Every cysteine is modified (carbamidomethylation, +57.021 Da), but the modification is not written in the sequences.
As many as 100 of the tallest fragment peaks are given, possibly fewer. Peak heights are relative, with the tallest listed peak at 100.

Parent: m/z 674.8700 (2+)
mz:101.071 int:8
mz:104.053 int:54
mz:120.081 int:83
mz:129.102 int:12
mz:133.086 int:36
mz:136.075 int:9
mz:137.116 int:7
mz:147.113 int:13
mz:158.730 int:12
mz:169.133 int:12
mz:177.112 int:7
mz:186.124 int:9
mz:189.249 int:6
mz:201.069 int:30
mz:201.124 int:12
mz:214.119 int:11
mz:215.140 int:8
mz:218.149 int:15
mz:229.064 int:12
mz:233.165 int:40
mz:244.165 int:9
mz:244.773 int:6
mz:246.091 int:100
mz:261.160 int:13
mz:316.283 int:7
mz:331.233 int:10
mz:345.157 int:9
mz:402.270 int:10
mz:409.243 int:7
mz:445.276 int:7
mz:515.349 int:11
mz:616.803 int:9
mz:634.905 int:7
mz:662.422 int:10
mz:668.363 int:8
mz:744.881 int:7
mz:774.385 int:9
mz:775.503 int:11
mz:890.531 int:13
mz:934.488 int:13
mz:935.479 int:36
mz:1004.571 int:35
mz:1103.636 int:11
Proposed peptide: MNVNDLFLAIAK
Estimated confidence: very strong
Formula: C61H101N15O17S
Error: +2.5 ppm
Matched intensity: 66%
Cleavages seen: 10 of 11
Protein: Ras-related protein Rab-5B (RAB5B, P61020)
Taxon: Homo sapiens
Ion assignments:
ion	m/z
imm. M	104.053
imm. F	120.081
y1-H2O	129.102
y1	147.113
NV-CO internal	186.124
y2-NH3	201.124
NV internal	214.119
y2	218.149
b2-NH3	229.064
LF-CO internal	233.165
b2	246.091
LF internal	261.160
y3	331.233
b3	345.157
y4	402.270
LFLA internal	445.276
y5	515.349
y6	662.422
y7	775.503
y8	890.531
y9	1004.571
y10	1103.636

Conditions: Sample from Homo sapiens. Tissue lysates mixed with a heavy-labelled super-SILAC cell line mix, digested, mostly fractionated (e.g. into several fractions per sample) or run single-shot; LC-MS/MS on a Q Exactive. Fragmentation = HCD.